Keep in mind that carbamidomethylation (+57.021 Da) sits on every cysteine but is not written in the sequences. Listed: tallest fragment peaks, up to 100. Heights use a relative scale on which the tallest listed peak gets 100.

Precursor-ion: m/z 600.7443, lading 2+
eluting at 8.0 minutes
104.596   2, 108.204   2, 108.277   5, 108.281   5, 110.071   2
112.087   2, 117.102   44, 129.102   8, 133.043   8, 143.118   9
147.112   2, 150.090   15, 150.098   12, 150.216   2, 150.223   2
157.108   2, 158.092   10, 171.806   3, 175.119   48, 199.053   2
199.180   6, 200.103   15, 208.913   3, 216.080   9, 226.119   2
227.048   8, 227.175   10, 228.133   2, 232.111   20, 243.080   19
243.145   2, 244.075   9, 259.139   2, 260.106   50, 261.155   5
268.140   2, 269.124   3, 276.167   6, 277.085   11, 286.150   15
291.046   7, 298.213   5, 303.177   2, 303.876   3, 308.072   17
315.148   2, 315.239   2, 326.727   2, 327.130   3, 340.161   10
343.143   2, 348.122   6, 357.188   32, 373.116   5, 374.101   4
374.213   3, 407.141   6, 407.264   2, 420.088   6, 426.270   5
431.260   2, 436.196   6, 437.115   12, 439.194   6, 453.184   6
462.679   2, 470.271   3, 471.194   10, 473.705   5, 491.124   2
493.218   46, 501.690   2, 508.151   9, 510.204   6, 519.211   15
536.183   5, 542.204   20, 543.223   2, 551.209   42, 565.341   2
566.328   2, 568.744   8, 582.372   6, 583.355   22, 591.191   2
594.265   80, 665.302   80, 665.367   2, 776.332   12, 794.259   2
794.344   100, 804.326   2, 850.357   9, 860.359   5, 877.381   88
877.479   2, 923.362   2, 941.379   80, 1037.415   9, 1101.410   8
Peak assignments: 175.12 (y1 +R), 276.17 (y2 +T), 436.20 (y3 +C), 493.22 (y4 +G), 594.27 (y5 +T), 665.30 (y6 +A), 794.34 (y7 +E), 941.38 (y8 +M(ox)), 471.19 (y8^2), 1101.41 (y9 +C), 551.21 (y9^2), 260.11 (b2 +VC), 407.14 (b3 +M(ox)), 536.18 (b4 +E), 157.11 (y1-18), 158.09 (y1-17), 259.14 (y2-17), 776.33 (y7-18), 877.38 (y8-64), 923.36 (y8-18), 439.19 (y8-64^2), 462.68 (y8-17^2), 1037.42 (y9-64), 519.21 (y9-64^2), 542.20 (y9-18^2), 343.14 (b3-64), 543.22 (b5-64), 232.11 (a2), 568.74 (precursor-64^2), 277.09 (int. M(ox)E), 308.07 (int. CM(ox)), 348.12 (int. M(ox)EA), 437.12 (int. CM(ox)E), 508.15 (int. CM(ox)EA), 112.09 (imm. R-17), 133.04 (imm. C(cam))
Candidate sequences:
1. VCM(ox)EATGCTR (secure, 99%)
PTMs: oxidation on M3
Elemental formula: C44H77N15O18S3
Precursor mass error: +0.6 ppm
Explained intensity: 68%
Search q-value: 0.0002
Protein: Obscurin (OBSCN, Q5VST9)
Residues: 936-945
Precursor neutral mass: 1199.474 Da

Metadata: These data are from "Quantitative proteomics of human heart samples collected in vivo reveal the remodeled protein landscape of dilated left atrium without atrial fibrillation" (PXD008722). Organism of origin: Homo sapiens. The sample: material: right atrium biopsy; clinical group: mitral valve regurgitation; fraction: 6. Protein cleavage by trypsin. The spectra come from Q Exactive, and fragmentation was by HCD.